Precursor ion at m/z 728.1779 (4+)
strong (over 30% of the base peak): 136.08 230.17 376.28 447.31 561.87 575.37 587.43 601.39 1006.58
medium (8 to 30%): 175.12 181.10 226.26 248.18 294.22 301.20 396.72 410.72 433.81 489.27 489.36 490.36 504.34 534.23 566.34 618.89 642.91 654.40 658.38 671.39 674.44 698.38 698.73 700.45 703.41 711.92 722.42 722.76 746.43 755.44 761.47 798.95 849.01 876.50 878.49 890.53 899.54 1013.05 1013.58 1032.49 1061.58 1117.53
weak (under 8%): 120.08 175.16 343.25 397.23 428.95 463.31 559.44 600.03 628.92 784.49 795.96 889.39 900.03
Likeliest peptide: (tmt)-K(tmt)K(tmt)NPEPWETVDPTVPQK(tmt)
Match confidence: very high
Modifications: a TMT 6/10/11-plex tag on the N-terminus, a TMT 6/10/11-plex tag on K1, a TMT 6/10/11-plex tag on K2 and a TMT 6/10/11-plex tag on K17 | Molecular formula: C122[13C]16H221N27[15N]4O36 | Calculated monoisotopic mass: 2908.6834 Da | Error: -0.3 ppm | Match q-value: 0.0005 | Precursor neutral mass: 2908.682 Da | Stretches of unproven order: K2-E5, P6-W7, P12-T13
Matched peaks: 230.17 is intact tag; 294.22 is b1 2+; 301.20 is y3 2+; 376.28 is y1; 428.95 is b5 3+; 504.34 is y2; 559.44 is a1; 566.34 is b8 3+; 587.43 is b1; 600.03 is b9 3+; 601.39 is y3; 642.91 is b5 2+; 671.39 is b11 3+; 700.45 is y4; 784.49 is b7 2+; 849.01 is b8 2+; 890.53 is b9-H2O 2+; 899.54 is b9 2+; 1006.58 is b11 2+; 1013.58 is y7

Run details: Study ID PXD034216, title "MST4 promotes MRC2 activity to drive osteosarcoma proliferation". The specimen is from Homo sapiens. The sample: strain: SaOS-2; material: osteosarcoma cells; tmt mix: MST4 overexpression and empty vector control, three replicates each. The digest was prepared with trypsin. Spectra were acquired by HCD fragmentation; the instrument was Orbitrap Fusion.